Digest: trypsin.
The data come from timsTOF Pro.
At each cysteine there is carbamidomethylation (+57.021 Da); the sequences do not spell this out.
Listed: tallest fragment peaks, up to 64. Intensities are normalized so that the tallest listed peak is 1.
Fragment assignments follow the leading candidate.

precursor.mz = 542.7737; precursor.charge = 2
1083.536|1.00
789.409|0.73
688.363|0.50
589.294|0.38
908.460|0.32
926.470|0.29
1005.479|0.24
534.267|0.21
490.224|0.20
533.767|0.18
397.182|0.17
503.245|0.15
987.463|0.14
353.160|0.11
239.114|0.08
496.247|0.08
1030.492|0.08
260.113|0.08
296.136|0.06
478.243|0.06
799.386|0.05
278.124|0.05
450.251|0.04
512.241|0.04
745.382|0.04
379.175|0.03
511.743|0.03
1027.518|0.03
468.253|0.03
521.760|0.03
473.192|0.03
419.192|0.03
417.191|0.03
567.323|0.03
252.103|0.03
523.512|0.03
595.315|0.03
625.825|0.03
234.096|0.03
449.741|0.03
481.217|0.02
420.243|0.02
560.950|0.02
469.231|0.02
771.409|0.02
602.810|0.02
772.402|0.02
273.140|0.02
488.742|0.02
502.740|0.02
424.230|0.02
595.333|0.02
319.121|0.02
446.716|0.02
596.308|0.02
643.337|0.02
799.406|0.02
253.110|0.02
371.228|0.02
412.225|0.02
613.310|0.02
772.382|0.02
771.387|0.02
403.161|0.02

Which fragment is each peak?
239.11 TH internal, 278.12 b3-H2O, 296.14 b3, 371.23 TVVA internal, 379.18 b4-H2O, 397.18 b4, 419.19 y3, 446.72 b9-H2O 2+, 468.25 a5, 478.24 b5-H2O, 490.22 y4, 496.25 b5, 533.77 p-H2O 2+, 534.27 p-H2O 2+ isotope, 567.32 a6, 589.29 y5, 595.32 b6, 688.36 y6, 771.41 y7-H2O, 772.38 y7-NH3, 789.41 y7, 908.46 y8-H2O, 926.47 y8, 1027.52 y9

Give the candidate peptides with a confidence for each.
GTHTVVAEDR
Est. probability: 99%